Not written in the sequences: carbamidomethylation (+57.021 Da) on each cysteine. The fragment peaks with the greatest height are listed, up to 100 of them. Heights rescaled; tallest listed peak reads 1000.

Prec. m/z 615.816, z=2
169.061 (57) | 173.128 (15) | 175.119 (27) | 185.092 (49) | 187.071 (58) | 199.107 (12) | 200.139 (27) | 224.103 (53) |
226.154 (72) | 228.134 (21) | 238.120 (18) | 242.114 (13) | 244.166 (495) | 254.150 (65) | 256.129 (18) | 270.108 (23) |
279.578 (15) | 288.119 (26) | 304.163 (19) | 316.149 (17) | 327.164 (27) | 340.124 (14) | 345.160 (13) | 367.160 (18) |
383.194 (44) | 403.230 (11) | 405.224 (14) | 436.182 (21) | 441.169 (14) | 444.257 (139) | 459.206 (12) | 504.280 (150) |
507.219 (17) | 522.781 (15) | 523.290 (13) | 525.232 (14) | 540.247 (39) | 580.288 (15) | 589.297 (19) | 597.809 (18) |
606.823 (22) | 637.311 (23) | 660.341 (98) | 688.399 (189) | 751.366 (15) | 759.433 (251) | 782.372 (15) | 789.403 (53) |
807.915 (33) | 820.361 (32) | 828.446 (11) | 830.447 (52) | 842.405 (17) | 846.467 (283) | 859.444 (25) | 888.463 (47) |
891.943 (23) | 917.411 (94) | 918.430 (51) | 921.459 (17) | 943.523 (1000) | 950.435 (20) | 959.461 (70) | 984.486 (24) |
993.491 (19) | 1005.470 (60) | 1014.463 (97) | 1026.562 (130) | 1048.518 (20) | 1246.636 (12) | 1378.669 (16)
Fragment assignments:
y1 175.12
y2 304.16
y3 403.23
y4 504.28
y6 688.40
y7 759.43
y8 846.47
y9 943.52
y10^2 522.78
b2 187.07
b3 288.12
y10-H2O 1026.56
b2-H2O 169.06
b3-H2O 270.11
b4-H2O 367.16
b6-H2O 525.23
precursor-H2O^2 606.82
internal PS 185.09
internal TP 199.11
internal GTP-H2O 238.12
internal GTP 256.13
internal PSAA 327.16
Top candidate: EGTPSAALTVER
Confidence in the match: 90%
Chemical formula: C51H87N15O20
Intensity explained: 53%
Neutral mass: 1229.617 Da
Order taken from the database: E1-G2, A7-L8

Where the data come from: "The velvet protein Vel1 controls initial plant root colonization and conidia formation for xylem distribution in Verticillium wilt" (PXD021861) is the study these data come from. Origin (species): Verticillium dahliae JR2. Sample conditions: strain: JR2; material: mycelium; medium: potato dextrose medium; time: 72 h growth; extract: GFP-Trap affinity pull-down. The proteins had been digested by trypsin. Instrument = Q Exactive HF. The peak lists were processed by MaxQuant, which moves fragments of known charge to their 1+ m/z.